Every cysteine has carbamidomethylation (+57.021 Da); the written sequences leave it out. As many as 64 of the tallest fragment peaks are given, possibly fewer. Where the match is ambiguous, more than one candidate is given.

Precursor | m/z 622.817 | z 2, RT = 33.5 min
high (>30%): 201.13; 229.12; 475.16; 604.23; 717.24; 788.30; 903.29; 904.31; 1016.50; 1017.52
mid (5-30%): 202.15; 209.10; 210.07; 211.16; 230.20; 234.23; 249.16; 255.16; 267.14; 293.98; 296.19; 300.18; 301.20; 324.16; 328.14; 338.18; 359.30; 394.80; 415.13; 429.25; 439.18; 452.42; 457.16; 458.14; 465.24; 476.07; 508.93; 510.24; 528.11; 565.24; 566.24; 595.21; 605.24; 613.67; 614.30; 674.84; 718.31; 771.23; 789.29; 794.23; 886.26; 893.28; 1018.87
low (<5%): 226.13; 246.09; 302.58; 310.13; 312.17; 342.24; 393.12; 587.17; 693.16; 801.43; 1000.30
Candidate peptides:
1) EVIDAIEHYR: 0.99
Formula: C55H85N15O18
Calculated monoisotopic mass: 1243.6197 Da
Bonds covered: 7 of 9
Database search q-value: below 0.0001
Protein: Uncharacterized protein YqeH (yqeH, P54453)
Location: 148-157
Stretches of unproven order: E1-V2, Y9-R10
Ion assignments: y2 = 338.18, y3 = 475.16, y4 = 604.23, y5 = 717.24, y5++ = 359.30, y6 = 788.30, y6++ = 394.80, y7 = 903.29, y7++ = 452.42, y8 = 1016.50, y8++ = 508.93, b2 = 229.12, b3 = 342.24, b5 = 528.11, y3-NH3 = 458.14, y4-NH3 = 587.17, y6-NH3 = 771.23, y7-NH3 = 886.26, b2-H2O = 211.16, b3-H2O = 324.16, b4-H2O = 439.18, b5-H2O = 510.24, a2 = 201.13, a4 = 429.25, p-H2O++ = 613.67, y3 iso1 = 476.07, y4 iso1 = 605.24, y5 iso1 = 718.31, y6 iso1 = 789.29, y7 iso1 = 904.31, y8 iso1 = 1017.52

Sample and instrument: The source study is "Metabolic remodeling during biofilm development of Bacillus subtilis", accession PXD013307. The sample originates from Bacillus subtilis subsp. subtilis NCIB 3610 = ATCC 6051 = DSM 10. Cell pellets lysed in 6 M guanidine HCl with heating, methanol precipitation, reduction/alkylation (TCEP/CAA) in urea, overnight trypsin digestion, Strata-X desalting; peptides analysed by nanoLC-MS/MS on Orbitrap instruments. Sample details: strain: NCIB 3610; material: pellicle biofilm cells; time: 32 h. Protease used: trypsin. Fragmented using HCD. MS2 resolution: low (0.5 m/z tolerance).